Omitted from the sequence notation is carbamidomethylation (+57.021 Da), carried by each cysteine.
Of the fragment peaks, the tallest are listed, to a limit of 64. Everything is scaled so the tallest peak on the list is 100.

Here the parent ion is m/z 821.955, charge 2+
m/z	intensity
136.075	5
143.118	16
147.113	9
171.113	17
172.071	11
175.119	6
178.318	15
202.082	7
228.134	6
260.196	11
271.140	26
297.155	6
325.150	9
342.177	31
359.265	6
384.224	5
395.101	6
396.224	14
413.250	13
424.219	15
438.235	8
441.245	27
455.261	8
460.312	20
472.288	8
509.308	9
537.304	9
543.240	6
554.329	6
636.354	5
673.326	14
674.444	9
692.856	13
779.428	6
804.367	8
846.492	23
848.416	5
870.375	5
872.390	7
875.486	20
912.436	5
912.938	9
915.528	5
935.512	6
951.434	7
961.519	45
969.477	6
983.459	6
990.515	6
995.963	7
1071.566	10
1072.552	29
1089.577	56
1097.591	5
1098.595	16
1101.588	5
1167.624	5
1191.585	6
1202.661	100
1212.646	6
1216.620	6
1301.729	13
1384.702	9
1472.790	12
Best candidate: AVGNVLQDGDTITVIK (almost certain, 99%)
Intensity explained: 65% | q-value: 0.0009 | Observed mass: 1641.895 Da | Peptide ends: one end was not made by the enzyme | Order not shown by the fragments: A1-V2, G9-D10, T11-I12
Matched peaks: 1202.661 y11, 1089.577 y10, 961.519 y9, 342.177 b4, 1072.552 y10-NH3, 441.245 b5, 271.140 int(VGN), 846.492 y8, 460.312 y4, 171.113 b2, 143.118 a2, 424.219 b5-NH3, 413.250 a5, 1301.729 y12, 1472.790 y14, 172.071 int(GN), 260.196 y2, 1071.566 y10-H2O, 325.150 b4-NH3, 147.113 y1, 674.444 y6, 537.304 b6-NH3, 455.261 int(NVLQ), 359.265 y3, 554.329 b6, 228.134 b3, 384.224 int(GNVL)

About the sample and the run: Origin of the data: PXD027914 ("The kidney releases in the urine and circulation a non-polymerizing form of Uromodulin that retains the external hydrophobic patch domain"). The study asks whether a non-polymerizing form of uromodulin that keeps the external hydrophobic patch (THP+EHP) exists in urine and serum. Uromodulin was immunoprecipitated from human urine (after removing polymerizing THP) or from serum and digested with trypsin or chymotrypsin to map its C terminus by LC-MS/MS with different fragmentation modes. Recorded for this sample: organism: Homo sapiens; method: Orbitrap Fusion Lumos, trypsin digest, EThcD. The proteins had been digested by trypsin. Fragmented using HCD.